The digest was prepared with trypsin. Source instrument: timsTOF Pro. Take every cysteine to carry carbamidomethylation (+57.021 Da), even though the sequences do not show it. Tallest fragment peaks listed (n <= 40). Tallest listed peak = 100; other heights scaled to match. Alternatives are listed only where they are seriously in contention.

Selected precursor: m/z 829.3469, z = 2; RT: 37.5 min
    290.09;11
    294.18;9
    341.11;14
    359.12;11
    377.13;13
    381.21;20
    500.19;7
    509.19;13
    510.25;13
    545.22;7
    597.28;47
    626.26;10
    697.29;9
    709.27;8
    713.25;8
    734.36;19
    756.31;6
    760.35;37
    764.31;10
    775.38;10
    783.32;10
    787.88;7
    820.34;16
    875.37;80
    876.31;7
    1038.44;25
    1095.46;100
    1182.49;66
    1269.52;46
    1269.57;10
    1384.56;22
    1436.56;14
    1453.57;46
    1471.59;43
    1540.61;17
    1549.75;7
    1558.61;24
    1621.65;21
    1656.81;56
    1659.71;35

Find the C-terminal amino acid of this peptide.
K (lysine).

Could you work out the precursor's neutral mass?
From (m/z − 1.00728) × 2 we get 1656.679 Da.

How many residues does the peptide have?
Length: 15 residues.

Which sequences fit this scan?
VSSDSSGYDYSESFK
Match confidence: 99%

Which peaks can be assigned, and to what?
294.18: y2 +FK, 381.21: y3 +S, 510.25: y4 +E, 597.28: y5 +S, 760.35: y6 +Y, 875.37: y7 +D, 1038.44: y8 +Y, 1095.46: y9 +G, 1182.49: y10 +S, 1269.52: y11 +S, 1384.56: y12 +D, 1471.59: y13 +S, 1558.61: y14 +S, 783.32: b8, 626.26: y11-H2O^2+, 1453.57: y13-H2O, 1540.61: y14-H2O, 545.22: b6-H2O, 820.34: parent-H2O^2+, 290.09: internal SSD, 377.13: internal SSDS

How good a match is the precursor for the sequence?
m/z calculated: 829.3468. Resulting error: +0.1 ppm.